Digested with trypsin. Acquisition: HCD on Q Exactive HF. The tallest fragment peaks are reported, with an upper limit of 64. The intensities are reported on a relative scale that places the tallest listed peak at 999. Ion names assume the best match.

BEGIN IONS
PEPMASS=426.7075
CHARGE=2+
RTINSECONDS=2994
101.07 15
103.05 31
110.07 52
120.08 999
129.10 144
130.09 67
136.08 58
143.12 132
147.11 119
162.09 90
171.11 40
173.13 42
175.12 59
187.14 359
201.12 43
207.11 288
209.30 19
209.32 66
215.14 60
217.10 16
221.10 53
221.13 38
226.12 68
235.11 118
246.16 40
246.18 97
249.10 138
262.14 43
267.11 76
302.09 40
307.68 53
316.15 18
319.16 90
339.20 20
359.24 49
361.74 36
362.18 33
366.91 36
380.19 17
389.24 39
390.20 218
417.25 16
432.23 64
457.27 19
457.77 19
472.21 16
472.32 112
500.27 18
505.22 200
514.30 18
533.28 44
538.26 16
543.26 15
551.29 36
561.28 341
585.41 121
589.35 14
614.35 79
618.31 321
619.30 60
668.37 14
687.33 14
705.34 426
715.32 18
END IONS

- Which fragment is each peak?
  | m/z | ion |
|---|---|
| 147.11 | y1 |
| 262.14 | y2 |
| 319.16 | y3 |
| 390.20 | y4 |
| 505.22 | y5 |
| 618.31 | y6 |
| 705.34 | y7 |
| 235.11 | b2 |
| 129.10 | y1-H2O |
| 130.09 | y1-NH3 |
| 687.33 | y7-H2O |
| 217.10 | b2-H2O |
| 207.11 | a2 |
| 173.13 | int. SL-CO |
| 201.12 | int. SL |
| 316.15 | int. SLD |
| 120.08 | imm(F) |

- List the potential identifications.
  FSLDAGDK
Confidence: very strong
Alternatives: none in contention

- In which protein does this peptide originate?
  Methionine--tRNA ligase (metG, A0A3Q8C8S7, Liquorilactobacillus hordei), residues 606 to 613.

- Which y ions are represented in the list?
  y1, y2, y3, y4, y5, y6 and y7.